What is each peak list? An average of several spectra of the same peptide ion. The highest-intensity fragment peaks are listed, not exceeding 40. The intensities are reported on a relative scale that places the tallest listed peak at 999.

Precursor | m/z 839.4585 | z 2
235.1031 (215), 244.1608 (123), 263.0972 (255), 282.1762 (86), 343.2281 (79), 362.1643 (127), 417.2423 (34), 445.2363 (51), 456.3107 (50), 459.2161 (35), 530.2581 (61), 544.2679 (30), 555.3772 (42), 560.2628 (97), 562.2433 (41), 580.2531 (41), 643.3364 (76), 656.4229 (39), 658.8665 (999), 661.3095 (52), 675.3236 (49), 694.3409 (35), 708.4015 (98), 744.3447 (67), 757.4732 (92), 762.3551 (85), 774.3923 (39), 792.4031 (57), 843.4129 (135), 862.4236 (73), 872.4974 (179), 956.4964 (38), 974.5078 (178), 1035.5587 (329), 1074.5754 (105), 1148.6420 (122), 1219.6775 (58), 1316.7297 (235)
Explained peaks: y2 244.1608, y3 343.2281, y4 456.3107, y5 555.3772, y6 656.4229, y7 757.4732, y8 872.4974, y9 1035.5587, y10 1148.6420, y11 1219.6775, y12 1316.7297, y12^2 658.8665, y13^2 708.4015, b2 263.0972, b3 362.1643, b4 459.2161, b5 530.2581, b6 643.3364, a2 235.1031, internal PAI 282.1762, internal PAIY 445.2363, internal PAIYD 560.2628, internal PAIYDT 661.3095
Call: DFVPAIYDTTVIVPK
Certainty: secure
Runners-up: n/a
Mods: none; Intensity explained: 78%; Bonds covered: 12 of 14; From protein: 1-acyl-sn-glycerol-3-phosphate acyltransferase PLS1 (PLS1, Q41745); Order not fixed by the main ion series: D1-F2, P14-K15

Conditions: Species sampled: Zea mays. How were the ions fragmented? By CID.